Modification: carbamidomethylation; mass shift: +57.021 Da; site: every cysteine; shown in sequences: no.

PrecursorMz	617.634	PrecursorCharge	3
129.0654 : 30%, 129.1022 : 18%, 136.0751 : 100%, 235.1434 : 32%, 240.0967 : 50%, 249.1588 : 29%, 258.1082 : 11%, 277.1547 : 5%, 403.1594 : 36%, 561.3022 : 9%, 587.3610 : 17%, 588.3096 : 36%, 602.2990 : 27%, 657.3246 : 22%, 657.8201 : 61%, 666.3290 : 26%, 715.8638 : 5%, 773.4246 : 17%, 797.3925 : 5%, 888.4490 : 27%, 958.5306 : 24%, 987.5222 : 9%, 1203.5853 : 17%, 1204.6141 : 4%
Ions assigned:
mz,ion
136.0751,Y immonium
657.8201,y12-17(2+)
240.0967,b2-18
588.3096,y5
403.1594,b3-18
888.4490,y8
602.2990,y11(2+)
666.3290,y12(2+)
657.3246,y12-18(2+)
129.1022,y1-18
773.4246,y7
1203.5853,y11
258.1082,b2
987.5222,y9
715.8638,y13(2+)
797.3925,y14(2+)
Putative peptide: EQYVQSEVDGKPTGWK 99%
PTMs: none
Elemental formula: C82H123N21O28
Monoisotopic mass: 1849.8846 Da
Matched intensity: 76%
Bonds covered: 8 of 15
Taxon: Pseudomonas putida
Precursor neutral mass: 1849.880 Da
Residues whose order the peaks leave open: E1-Q2, S6-E7, G10-K11, P12-K16

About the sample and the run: The sample analysed here came from Pseudomonas putida KT2440. Sample conditions: strain: PaW85 (KT2440 isogenic); material: whole cells; genotype: rluA deletion; medium: M9 glucose + casamino acids; time: mid-log phase. The protein sample was treated with trypsin for digestion. Analysis was carried out on LTQ Orbitrap XL.